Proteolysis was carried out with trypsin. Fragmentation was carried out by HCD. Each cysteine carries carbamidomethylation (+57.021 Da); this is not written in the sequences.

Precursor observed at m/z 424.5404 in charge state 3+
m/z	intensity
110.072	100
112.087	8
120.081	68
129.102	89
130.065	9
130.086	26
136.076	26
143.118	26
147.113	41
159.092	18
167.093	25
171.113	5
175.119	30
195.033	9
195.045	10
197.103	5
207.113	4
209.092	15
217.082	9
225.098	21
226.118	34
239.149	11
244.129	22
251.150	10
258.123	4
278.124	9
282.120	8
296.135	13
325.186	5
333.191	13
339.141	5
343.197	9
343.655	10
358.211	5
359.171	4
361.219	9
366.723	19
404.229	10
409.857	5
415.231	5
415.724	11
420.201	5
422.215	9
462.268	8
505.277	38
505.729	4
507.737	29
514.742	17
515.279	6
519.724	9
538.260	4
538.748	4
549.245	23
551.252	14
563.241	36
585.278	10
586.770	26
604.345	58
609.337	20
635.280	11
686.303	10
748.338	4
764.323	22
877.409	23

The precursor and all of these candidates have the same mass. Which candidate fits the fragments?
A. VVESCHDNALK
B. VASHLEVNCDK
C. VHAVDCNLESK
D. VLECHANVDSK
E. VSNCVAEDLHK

Option B. Ion types: b and y; matched: 2 for A, 8 for B, 2 for C, 2 for D and 2 for E.

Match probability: 0.99
Fragment annotation: 147.113 [y1], 635.280 [y5], 764.323 [y6], 877.409 [y7], 507.737 [y8++], 551.252 [y9++], 586.770 [y10++], 171.113 [b2], 129.102 [y1-H2O], 130.086 [y1-NH3], 244.129 [y2-H2O], 143.118 [a2], 278.124 [int ASH-H2O], 296.135 [int ASH], 110.072 [imm. H]